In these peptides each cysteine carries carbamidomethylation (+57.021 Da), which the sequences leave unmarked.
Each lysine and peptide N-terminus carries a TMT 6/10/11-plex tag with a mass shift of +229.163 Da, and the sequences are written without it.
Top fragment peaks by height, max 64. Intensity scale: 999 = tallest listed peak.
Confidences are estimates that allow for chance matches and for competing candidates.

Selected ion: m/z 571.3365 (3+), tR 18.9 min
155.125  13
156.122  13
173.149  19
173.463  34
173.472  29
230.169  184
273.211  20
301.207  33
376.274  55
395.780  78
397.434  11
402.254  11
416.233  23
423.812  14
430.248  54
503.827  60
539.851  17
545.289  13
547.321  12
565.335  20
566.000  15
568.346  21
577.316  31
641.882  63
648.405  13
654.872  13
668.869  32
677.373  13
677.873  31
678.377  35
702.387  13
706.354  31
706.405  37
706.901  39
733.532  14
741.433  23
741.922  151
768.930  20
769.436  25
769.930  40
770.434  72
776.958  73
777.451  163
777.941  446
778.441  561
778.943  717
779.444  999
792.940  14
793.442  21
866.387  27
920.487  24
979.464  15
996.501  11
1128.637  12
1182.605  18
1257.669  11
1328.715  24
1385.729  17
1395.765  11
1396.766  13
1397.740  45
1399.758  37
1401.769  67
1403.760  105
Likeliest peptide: AEFECLKK
Match confidence: probable
Other candidates: none found
PTMs: only the fixed ones | Molecular formula: C69[13C]12H133N14[15N]3O20S | Mass error: -4.1 ppm | Intensity explained: 16% | Cleavages seen: 7 of 7 | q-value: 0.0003 | Protein match: Acetyl-CoA hydrolase (CTHT_0015140, G0S1X1) | Residues: 487-494 | Species: Chaetomium thermophilum
Peak assignments: 230.169: whole tag, 641.882: y6++, 503.827: y4++, 376.274: y1+, 430.248: b2+, 706.901: y7++ iso1, 706.405: y7++, 301.207: b1+, 668.869: b7++, 577.316: b3+, 706.354: b4+, 866.387: b5+, 568.346: y5++, 565.335: parent-H2O+++, 273.211: a1+, 979.464: b6+, 423.812: y3++, 733.532: y2+, 402.254: a2+

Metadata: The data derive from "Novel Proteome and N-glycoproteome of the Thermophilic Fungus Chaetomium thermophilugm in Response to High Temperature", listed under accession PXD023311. Sample origin: Thermochaetoides thermophila. Conditions of this sample: strain: CGMCC 3.17990; material: mycelium; medium: CCM medium; time: 3 days growth; temperature: 30, 50 and 55 °C mixed in one TMT set; fraction: 7. Digestion: trypsin. Data were collected with HCD fragmentation on Q Exactive Plus.